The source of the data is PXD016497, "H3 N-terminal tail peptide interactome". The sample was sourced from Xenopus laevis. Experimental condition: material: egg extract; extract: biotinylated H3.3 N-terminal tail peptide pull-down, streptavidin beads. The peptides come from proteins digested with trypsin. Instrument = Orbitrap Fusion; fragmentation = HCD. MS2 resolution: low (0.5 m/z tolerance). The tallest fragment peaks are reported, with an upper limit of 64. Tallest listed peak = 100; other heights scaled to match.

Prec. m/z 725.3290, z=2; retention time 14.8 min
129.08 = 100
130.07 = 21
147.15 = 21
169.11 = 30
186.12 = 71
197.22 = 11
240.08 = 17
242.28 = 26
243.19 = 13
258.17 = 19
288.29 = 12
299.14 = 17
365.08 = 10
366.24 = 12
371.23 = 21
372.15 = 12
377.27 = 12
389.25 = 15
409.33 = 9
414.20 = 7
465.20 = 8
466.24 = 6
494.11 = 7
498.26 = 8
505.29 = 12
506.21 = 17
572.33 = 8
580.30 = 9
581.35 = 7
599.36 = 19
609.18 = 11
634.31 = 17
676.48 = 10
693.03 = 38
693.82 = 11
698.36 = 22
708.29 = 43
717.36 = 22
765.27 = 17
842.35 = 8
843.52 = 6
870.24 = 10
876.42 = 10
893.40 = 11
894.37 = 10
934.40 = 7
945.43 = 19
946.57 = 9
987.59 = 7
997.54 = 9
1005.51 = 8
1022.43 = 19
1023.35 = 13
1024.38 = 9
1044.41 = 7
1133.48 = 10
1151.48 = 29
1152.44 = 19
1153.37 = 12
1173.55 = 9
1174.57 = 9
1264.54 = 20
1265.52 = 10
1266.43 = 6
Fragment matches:
mz,ion
147.15,y1 +K
377.27,y3 +TE
505.29,y4 +Q
634.31,y5 +E
765.27,y6 +M
893.40,y7 +Q
1022.43,y8 +E
1151.48,y9 +E
1264.54,y10 +I
186.12,b2 +GQ
299.14,b3 +I
945.43,b8
129.08,y1-H2O
258.17,y2-H2O
876.42,y7-NH3
1133.48,y9-H2O
169.11,b2-NH3
946.57,b8 isotope
1023.35,y8 isotope
1152.44,y9 isotope
1265.52,y10 isotope
Candidates, best first:
1. GQIEEQMEQTEK (firm, 99%)
Monoisotopic mass: 1448.6453 Da | Error: -1.3 ppm | Bonds covered: 9 of 11 | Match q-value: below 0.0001 | Precursor neutral mass: 1448.643 Da